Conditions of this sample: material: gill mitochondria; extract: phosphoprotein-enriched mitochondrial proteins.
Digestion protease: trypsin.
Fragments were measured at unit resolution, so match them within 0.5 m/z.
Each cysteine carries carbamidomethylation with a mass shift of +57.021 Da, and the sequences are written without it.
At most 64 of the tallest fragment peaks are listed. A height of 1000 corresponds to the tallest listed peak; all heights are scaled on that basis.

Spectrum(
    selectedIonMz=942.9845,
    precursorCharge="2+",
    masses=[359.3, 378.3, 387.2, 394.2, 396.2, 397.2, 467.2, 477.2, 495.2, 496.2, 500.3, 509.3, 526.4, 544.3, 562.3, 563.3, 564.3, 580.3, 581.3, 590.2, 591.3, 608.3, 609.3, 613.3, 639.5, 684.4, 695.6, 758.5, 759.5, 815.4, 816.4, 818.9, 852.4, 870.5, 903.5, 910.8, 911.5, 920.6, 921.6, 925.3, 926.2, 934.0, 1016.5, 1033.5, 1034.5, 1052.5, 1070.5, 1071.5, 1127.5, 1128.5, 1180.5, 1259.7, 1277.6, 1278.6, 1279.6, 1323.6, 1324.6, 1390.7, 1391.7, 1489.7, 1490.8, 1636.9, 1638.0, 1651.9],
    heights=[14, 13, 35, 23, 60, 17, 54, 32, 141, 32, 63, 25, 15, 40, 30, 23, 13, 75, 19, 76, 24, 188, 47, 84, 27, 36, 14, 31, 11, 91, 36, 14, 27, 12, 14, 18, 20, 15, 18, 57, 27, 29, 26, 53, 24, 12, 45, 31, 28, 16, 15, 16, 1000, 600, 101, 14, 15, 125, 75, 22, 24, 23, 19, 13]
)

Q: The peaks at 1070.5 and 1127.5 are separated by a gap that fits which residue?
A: A gap of 57.0 fits glycine (G), residue mass 57.0.

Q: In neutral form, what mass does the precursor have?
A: Take the m/z, subtract 1.00728, multiply what remains by 2, and you get 1883.954 Da.

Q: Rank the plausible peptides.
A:
  TM[+15.9949]FVIPFSMGPVGSALSK | 0.99

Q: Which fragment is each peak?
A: 396.2 -> b3, 397.2 -> b3 isotope, 467.2 -> a4, 477.2 -> b4-H2O, 495.2 -> b4, 496.2 -> b4 isotope, 544.3 -> y6-H2O, 562.3 -> y6, 580.3 -> a5, 590.2 -> b5-H2O, 591.3 -> b5-H2O isotope, 608.3 -> b5, 609.3 -> b5 isotope, 639.5 -> y13^2+, 758.5 -> y8, 759.5 -> y8 isotope, 815.4 -> y9, 816.4 -> y9 isotope, 852.4 -> b7, 934.0 -> p-H2O^2+, 1016.5 -> y11-NH3, 1033.5 -> y11, 1034.5 -> y11 isotope, 1052.5 -> b9-H2O, 1070.5 -> b9, 1071.5 -> b9 isotope, 1127.5 -> b10, 1128.5 -> b10 isotope, 1277.6 -> y13, 1278.6 -> y13 isotope, 1323.6 -> b12, 1390.7 -> y14, 1391.7 -> y14 isotope, 1489.7 -> y15, 1490.8 -> y15 isotope, 1636.9 -> y16, 1638.0 -> y16 isotope

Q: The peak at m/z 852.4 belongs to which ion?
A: The peak at m/z 852.4 is b7: the first 7 residues (TMFVIPF), charge 1+.

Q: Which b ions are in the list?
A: b3, b4, b5, b7, b9, b10 and b12.

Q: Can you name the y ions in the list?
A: y6, y8, y9, y11, y13, y14, y15 and y16.

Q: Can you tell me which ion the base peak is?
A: For m/z 1277.6, the assignment is y13: the last 13 residues (PFSMGPVGSALSK), charge 1+.